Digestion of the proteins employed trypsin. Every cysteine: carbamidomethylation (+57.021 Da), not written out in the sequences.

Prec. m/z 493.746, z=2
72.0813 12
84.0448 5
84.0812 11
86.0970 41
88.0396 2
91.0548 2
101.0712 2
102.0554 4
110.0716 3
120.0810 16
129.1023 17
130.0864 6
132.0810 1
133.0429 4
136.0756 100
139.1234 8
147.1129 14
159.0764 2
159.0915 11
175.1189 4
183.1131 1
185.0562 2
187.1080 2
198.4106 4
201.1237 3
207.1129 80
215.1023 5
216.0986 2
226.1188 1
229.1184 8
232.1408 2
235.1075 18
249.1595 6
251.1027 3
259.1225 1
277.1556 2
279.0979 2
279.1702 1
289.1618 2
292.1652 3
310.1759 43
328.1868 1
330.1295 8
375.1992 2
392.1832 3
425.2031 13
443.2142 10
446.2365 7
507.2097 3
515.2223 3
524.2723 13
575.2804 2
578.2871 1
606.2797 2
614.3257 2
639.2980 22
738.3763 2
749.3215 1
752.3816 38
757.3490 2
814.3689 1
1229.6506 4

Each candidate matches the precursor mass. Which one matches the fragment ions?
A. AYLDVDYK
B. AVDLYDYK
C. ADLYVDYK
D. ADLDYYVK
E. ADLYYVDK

AYLDVDYK (A). Ion matches (b and y): 7 for A, 3 for B, 4 for C, 1 for D and 2 for E.

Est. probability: 99%
Fragment ions: {"imm(Y)": 136.0756, "a2": 207.1129, "y2": 310.1759, "imm(L/I)": 86.0970, "y6": 752.3816, "y5": 639.2980, "b2": 235.1075, "y1-H2O": 129.1023, "y1": 147.1129, "y3": 425.2031, "y4": 524.2723, "imm(V)": 72.0813, "imm(K-NH3)": 84.0812, "internal LDVD": 443.2142, "internal DVD": 330.1295, "internal LD": 229.1184, "internal YL-CO": 249.1595, "y1-NH3": 130.0864, "internal DV": 215.1023, "y2-H2O": 292.1652, "internal YLD": 392.1832, "internal LD-CO": 201.1237, "internal DY-CO": 251.1027, "imm(D)": 88.0396, "internal DV-CO": 187.1080, "internal DY": 279.0979, "internal YL": 277.1556, "internal LDV": 328.1868}